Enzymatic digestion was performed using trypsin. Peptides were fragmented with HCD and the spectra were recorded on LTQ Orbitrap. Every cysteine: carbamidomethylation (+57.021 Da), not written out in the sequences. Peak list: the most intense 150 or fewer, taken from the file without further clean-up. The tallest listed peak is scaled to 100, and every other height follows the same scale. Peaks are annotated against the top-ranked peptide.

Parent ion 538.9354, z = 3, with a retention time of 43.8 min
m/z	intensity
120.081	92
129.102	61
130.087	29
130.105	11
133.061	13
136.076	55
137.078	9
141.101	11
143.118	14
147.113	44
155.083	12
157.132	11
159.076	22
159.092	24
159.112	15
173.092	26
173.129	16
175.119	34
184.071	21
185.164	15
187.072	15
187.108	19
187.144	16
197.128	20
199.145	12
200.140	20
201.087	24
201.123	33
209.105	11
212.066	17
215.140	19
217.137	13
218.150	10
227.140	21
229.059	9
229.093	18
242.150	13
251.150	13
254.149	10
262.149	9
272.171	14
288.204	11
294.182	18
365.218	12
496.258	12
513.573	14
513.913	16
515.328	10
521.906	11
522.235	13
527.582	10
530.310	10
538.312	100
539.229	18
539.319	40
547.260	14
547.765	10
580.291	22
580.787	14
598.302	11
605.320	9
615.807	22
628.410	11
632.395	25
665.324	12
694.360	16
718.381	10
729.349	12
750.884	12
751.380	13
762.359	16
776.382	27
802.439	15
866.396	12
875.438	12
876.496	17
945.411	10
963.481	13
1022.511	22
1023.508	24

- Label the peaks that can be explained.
  120.081,immonium F
129.102,y1-H2O+
130.087,y1-NH3+
130.105,y1-H2O+ 13C
147.113,y1+
212.066,b2-NH3+
229.093,b2+
294.182,y2+
365.218,y3+
496.258,y4+
580.291,y9++
580.787,y9++ 13C
615.807,y10++
762.359,y6+
875.438,y7+
1022.511,y8+
1023.508,y8+ 13C

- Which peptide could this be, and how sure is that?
  NNGVAHFLEHMAFK 99%

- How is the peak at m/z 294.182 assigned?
  The ion y2+ gives the peak at m/z 294.182; it corresponds to the last 2 residues (FK), charge 1+.